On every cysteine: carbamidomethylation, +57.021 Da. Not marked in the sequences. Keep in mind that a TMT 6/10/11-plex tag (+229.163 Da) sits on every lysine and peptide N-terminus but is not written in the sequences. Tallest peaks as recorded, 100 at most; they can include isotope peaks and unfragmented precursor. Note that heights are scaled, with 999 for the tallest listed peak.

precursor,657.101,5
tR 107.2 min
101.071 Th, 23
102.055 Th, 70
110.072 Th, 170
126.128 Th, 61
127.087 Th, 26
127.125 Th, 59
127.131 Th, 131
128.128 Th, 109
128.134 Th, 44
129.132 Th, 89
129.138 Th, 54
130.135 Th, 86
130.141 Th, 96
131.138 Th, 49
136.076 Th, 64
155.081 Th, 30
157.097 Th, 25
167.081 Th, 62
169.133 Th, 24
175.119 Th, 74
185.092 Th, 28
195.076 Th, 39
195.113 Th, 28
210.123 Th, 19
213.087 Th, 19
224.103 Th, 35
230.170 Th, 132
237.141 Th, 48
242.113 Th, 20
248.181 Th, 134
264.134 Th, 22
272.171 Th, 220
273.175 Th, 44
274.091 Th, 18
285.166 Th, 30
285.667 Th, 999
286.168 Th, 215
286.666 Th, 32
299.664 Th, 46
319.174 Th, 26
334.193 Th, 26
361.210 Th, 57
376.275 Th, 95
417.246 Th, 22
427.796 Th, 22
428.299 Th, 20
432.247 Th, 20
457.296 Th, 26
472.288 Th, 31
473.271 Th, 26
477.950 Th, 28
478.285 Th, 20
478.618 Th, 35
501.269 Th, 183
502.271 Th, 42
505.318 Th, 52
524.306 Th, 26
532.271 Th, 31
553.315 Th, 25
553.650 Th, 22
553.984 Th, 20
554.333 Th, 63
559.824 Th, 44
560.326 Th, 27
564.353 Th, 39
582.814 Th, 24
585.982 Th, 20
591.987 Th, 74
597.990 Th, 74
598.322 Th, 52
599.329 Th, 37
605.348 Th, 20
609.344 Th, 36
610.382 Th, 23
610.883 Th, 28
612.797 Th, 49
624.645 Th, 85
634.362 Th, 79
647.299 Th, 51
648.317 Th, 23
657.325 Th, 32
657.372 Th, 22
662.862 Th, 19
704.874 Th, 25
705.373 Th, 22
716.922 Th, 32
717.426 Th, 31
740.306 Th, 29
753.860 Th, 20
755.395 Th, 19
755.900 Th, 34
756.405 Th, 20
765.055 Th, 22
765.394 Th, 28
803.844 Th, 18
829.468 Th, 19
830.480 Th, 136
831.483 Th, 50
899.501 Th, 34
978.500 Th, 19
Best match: MAS(+79.97)PPPS(+79.97)GPPSAAHTPFHQS(+79.97)PVEEK - 50% or MAS(+79.97)PPPSGPPS(+79.97)AAHTPFHQS(+79.97)PVEEK - 35% or MAS(+79.97)PPPSGPPSAAHT(+79.97)PFHQS(+79.97)PVEEK - 10%
The peaks do not settle the modification site.
From protein: Microtubule-associated protein 1A (Map1a, Q9QYR6)
Protein's organism: Mus musculus
Precursor neutral mass: 3280.469 Da
Peak labels for the first candidate: [(501.269, "b3-H3PO4"), (110.072, "H immonium"), (830.480, "y5"), (230.170, "cleaved tag"), (127.131, "tag reporter"), (128.128, "tag reporter"), (130.141, "tag reporter"), (376.275, "y1"), (129.132, "tag reporter"), (130.135, "tag reporter"), (634.362, "y3"), (102.055, "E immonium"), (126.128, "tag reporter"), (127.125, "tag reporter"), (361.210, "b1"), (129.138, "tag reporter"), (505.318, "y2"), (831.483, "y5 13C"), (131.138, "tag reporter"), (128.134, "tag reporter"), (502.271, "b3-H3PO4 13C"), (755.900, "y11-H3PO4(2+) 13C"), (899.501, "y6-H3PO4"), (704.874, "y10-H3PO4(2+)"), (582.814, "y8-H3PO4(2+)"), (101.071, "Q immonium"), (705.373, "y10-H3PO4(2+) 13C"), (756.405, "y11-H3PO4(2+) 13C2"), (432.247, "b2"), (753.860, "y10(2+)"), (755.395, "y11-H3PO4(2+)")]

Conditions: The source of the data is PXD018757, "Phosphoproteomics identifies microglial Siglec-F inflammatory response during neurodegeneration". Organism of origin: Mus musculus. Phosphoproteomics of mouse models of neurodegeneration (CK-p25, 5XFAD, Tau P301S) in hippocampus and cortex, compared with wild-type or control mice. TMT-multiplexed peptides were enriched for phosphotyrosine, MAPK/CDK substrate motifs or global phosphopeptides. Urea lysis, trypsin digestion, TMT 6/10-plex labelling, pTyr IP plus IMAC, pSer/pThr motif IP, high-pH fractionation, Fe-NTA; nanoLC-MS/MS on Q Exactive Plus/HF-X Orbitrap, HCD. The sample: method: TMT labelled, phosphopeptide enrichment, LC-MS/MS. The protein sample was treated with trypsin for digestion. Tandem mass spectra were obtained by HCD.